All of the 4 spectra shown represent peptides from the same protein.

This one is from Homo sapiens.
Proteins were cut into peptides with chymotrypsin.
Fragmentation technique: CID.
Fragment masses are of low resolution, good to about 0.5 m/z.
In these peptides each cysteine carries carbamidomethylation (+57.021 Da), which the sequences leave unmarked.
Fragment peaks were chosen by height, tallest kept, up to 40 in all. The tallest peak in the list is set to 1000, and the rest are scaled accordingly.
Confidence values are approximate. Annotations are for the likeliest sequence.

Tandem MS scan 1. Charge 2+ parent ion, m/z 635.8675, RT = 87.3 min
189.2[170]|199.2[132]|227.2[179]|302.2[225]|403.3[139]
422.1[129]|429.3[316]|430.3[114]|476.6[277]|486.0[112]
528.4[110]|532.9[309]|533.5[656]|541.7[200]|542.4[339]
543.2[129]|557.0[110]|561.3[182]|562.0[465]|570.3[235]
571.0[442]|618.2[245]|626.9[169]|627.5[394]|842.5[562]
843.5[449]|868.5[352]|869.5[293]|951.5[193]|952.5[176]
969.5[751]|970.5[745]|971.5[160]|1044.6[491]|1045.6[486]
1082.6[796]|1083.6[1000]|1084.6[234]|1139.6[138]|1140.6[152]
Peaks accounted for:
| m/z | ion |
|---|---|
| 189.2 | y2 |
| 199.2 | a2 |
| 227.2 | b2 |
| 302.2 | y3 |
| 403.3 | y4 |
| 422.1 | y8^2 |
| 429.3 | b4 |
| 430.3 | b4 iso1 |
| 570.3 | b11^2 or y11-H2O^2 |
| 626.9 | precursor-H2O^2 |
| 842.5 | y8 |
| 868.5 | b8 |
| 951.5 | b9-H2O |
| 969.5 | b9 |
| 1044.6 | y10 |
| 1082.6 | b10 |
| 1139.6 | b11 |
| 1140.6 | y11-NH3 |
Top candidate: LLSDPDKVTIGL, very strong

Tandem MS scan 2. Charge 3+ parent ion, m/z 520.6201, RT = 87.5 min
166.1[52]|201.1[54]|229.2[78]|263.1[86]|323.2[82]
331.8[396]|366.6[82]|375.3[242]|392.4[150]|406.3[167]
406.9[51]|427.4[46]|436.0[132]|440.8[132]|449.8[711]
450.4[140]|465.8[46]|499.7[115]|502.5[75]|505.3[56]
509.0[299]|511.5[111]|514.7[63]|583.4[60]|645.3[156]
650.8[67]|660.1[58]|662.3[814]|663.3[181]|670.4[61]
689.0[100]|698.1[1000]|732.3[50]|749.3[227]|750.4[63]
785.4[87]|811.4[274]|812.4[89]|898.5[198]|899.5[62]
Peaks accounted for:
| m/z | ion |
|---|---|
| 166.1 | y1 |
| 331.8 | y5^2 |
| 375.3 | y6^2 |
| 406.3 | b7^2 |
| 440.8 | b8-H2O^2 |
| 449.8 | b8^2 |
| 514.7 | precursor-H2O^3 |
| 583.4 | b5 |
| 645.3 | y5-NH3 |
| 660.1 | y11^2 |
| 662.3 | y5 |
| 663.3 | y5 iso1 |
| 689.0 | b12-H2O^2 |
| 698.1 | b12^2 |
| 732.3 | y6-NH3 |
| 749.3 | y6 |
| 750.4 | y6 iso1 |
| 811.4 | b7 |
| 812.4 | b7 iso1 |
| 898.5 | b8 |
| 899.5 | b8 iso1 |
Top candidate: IKILDDLSPRDQF, very strong

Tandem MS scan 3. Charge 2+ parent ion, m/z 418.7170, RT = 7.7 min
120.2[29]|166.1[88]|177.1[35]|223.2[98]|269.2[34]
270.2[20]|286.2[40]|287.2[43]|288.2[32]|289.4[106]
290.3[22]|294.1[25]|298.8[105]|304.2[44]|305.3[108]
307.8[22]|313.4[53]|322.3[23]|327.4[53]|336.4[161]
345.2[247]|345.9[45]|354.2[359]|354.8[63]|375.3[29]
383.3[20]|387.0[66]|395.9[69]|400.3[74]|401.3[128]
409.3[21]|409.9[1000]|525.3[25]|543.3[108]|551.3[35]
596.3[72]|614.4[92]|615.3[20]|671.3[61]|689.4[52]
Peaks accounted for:
| m/z | ion |
|---|---|
| 120.2 | imm(F) |
| 166.1 | y1 |
| 223.2 | y2 |
| 269.2 | b2-NH3 |
| 286.2 | b2 |
| 294.1 | y3 |
| 298.8 | b5-H2O^2 |
| 336.4 | b6^2 |
| 345.2 | y6-H2O^2 |
| 354.2 | y6^2 |
| 409.9 | precursor-H2O^2 |
| 525.3 | b4-H2O |
| 543.3 | b4 |
| 551.3 | y5 |
| 596.3 | b5-H2O |
| 614.4 | b5 |
| 615.3 | b5 iso1 |
| 671.3 | b6 |
| 689.4 | y6-H2O |
Top candidate: EREKAGF, strong

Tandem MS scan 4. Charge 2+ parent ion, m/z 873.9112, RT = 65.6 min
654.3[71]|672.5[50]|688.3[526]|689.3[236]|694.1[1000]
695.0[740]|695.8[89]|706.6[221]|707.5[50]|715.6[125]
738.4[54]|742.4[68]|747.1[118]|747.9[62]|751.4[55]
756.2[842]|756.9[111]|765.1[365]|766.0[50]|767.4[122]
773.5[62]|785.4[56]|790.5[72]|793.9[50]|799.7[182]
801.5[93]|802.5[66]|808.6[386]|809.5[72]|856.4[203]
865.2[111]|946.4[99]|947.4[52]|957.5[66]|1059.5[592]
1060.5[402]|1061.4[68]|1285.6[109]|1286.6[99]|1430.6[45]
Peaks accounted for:
| m/z | ion |
|---|---|
| 672.5 | y12^2 |
| 688.3 | y7 |
| 689.3 | y7 iso1 |
| 715.6 | b13^2 |
| 765.1 | b14^2 |
| 801.5 | y8 |
| 808.6 | b15^2 |
| 865.2 | precursor-H2O^2 |
| 946.4 | b8 |
| 947.4 | b8 iso1 |
| 957.5 | y9 |
| 1059.5 | b9 |
| 1060.5 | b9 iso1 |
| 1285.6 | b11 |
| 1286.6 | b11 iso1 |
Top candidate: DSSNQEERLPEGSVSL, very strong

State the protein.
Inter-alpha-trypsin inhibitor heavy chain H4 (ITIH4, Q14624).

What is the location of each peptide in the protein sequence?
IKILDDLSPRDQF (298-310), DSSNQEERLPEGSVSL (364-379), EREKAGF (774-780), LLSDPDKVTIGL (836-847).

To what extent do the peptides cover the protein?
The peptides cover 48 of the 930 residues, i.e. 5%.